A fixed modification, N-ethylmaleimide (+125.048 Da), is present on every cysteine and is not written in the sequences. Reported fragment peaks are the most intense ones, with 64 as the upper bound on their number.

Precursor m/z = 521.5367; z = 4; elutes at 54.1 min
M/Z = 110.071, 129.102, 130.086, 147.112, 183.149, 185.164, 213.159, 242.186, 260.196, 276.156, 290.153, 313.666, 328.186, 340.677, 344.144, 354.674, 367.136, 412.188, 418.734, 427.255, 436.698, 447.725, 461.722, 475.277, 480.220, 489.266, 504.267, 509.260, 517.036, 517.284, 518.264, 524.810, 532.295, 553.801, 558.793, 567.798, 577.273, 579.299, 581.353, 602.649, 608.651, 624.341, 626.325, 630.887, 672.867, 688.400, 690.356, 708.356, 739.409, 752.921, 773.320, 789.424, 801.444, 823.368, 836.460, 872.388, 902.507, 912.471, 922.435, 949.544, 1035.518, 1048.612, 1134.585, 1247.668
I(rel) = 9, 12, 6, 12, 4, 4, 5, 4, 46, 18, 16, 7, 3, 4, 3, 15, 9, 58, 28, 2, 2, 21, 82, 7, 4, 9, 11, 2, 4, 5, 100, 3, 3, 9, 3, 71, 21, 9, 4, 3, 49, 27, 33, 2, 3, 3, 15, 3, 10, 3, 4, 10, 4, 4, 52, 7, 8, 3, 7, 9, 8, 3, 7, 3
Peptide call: SRTPHEDVLVLPIHNDLK, probability 99%
PTMs: none
Theoretical neutral mass: 2082.1222 Da
Mass error: -2.2 ppm
Cleavages seen: 12 of 17
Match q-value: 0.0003
Peak identities: y1 at 147.11 | y2 at 260.20 | y4 at 489.27 | y5 at 626.33 | y5(2+) at 313.67 | y6 at 739.41 | y7 at 836.46 | y7(2+) at 418.73 | y8 at 949.54 | y8(2+) at 475.28 | y9 at 1048.61 | y9(2+) at 524.81 | y10(2+) at 581.35 | y11(2+) at 630.89 | y12(2+) at 688.40 | y13(2+) at 752.92 | b5 at 579.30 | b5(2+) at 290.15 | b6(2+) at 354.67 | b7 at 823.37 | b7(2+) at 412.19 | b8 at 922.44 | b8(2+) at 461.72 | b9 at 1035.52 | b9(2+) at 518.26 | b10 at 1134.59 | b10(2+) at 567.80 | b11 at 1247.67 | b11(2+) at 624.34 | b12(2+) at 672.87 | b14(3+) at 532.30 | b16(2+) at 912.47 | b16(3+) at 608.65 | y1-H2O at 129.10 | y1-NH3 at 130.09 | y2-H2O at 242.19 | b9-H2O(2+) at 509.26 | b10-H2O(2+) at 558.79 | b14-NH3(2+) at 789.42 | precursor-H2O(4+) at 517.04 | precursor-NH3(4+) at 517.28 | int VL-CO at 185.16 | int VL at 213.16 | int DVL at 328.19 | int EDV at 344.14 | int HND at 367.14 | int DVLV at 427.26 | int IHND at 480.22 | int PIHND at 577.27 | int PIHNDL at 690.36 | imm H at 110.07

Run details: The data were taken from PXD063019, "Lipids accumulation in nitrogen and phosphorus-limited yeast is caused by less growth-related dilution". The study's record names Yarrowia lipolytica and Rhodotorula toruloides. Sample details: strain: IFO0880; material: cells; method: label-free data-dependent acquisition, Orbitrap Fusion Lumos. Digestion was done with trypsin. Fragmented by HCD.